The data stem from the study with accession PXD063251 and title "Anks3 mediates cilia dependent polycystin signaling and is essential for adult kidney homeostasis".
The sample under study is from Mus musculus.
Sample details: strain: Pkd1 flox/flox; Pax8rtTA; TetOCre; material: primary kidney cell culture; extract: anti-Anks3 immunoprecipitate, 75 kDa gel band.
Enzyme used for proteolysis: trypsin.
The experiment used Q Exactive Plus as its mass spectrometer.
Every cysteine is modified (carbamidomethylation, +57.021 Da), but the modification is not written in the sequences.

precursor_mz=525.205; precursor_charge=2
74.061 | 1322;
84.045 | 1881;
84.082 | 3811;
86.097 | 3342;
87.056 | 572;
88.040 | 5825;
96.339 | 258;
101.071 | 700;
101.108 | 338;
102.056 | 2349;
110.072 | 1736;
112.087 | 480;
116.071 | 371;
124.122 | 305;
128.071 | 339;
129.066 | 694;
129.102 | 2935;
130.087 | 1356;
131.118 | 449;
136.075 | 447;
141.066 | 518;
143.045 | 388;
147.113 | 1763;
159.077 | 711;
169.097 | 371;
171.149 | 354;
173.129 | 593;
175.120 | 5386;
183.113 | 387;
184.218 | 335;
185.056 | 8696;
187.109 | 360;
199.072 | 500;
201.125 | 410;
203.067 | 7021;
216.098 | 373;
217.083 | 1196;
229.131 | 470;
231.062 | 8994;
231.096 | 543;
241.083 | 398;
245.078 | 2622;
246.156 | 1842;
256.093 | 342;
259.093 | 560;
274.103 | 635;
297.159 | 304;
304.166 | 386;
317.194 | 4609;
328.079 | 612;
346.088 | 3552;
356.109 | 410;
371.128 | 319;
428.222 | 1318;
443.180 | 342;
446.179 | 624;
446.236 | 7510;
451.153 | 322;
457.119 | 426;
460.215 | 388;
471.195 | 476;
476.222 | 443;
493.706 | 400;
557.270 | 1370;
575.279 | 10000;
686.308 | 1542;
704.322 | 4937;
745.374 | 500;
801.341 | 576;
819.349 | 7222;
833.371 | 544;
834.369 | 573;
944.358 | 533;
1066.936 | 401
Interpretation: DDDEEEAAR
Estimated confidence: very high, 99%
Chemical formula: C39H60N12O22
Labelled peaks:
175.120  y1
246.156  y2
317.194  y3
446.236  y4
575.279  y5
704.322  y6
819.349  y7
231.062  b2
346.088  b3
229.131  y2-17
428.222  y4-18
557.270  y5-18
686.308  y6-18
801.341  y7-18
328.079  b3-18
457.119  b4-18
88.040  a1
203.067  a2
217.083  internal-DE-28
231.096  internal-EE-28
241.083  internal-EE-18
245.078  internal-DE
259.093  internal-EE
84.045  E-18 immonium
102.056  E immonium
112.087  R-17 immonium